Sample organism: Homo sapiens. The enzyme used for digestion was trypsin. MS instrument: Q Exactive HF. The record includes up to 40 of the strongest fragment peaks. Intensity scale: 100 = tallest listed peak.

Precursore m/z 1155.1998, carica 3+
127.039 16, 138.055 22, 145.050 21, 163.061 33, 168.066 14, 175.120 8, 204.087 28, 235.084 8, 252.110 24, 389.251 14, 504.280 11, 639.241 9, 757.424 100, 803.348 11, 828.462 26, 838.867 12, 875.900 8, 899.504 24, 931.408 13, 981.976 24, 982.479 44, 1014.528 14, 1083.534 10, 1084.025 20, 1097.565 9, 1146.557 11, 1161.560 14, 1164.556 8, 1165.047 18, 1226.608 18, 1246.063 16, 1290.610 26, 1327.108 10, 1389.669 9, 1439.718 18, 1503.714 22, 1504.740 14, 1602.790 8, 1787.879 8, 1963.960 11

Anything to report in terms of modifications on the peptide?
Yes, the following: oxidation on M6 and oxidation on M21.

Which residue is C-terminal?
Arginine (R).

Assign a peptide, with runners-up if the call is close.
NHEEEM[Oxidation]KEFSSQLAGQVNVEM[Oxidation]DAAPGVDLTR [99%]

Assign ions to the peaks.
175.120 is y1 | 389.251 is y3 | 504.280 is y4 | 757.424 is y7 | 828.462 is y8 | 899.504 is y9 | 1014.528 is y10 | 1161.560 is y11 | 1290.610 is y12 | 1389.669 is y13 | 1503.714 is y14 | 1602.790 is y15 | 1787.879 is y17 | 252.110 is b2 | 639.241 is b5 | 803.348 is b13²⁺ | 838.867 is b14²⁺ | 931.408 is b16²⁺ | 1097.565 is y11-CH4SO | 1226.608 is y12-CH4SO | 1439.718 is y14-CH4SO | 235.084 is b2-NH3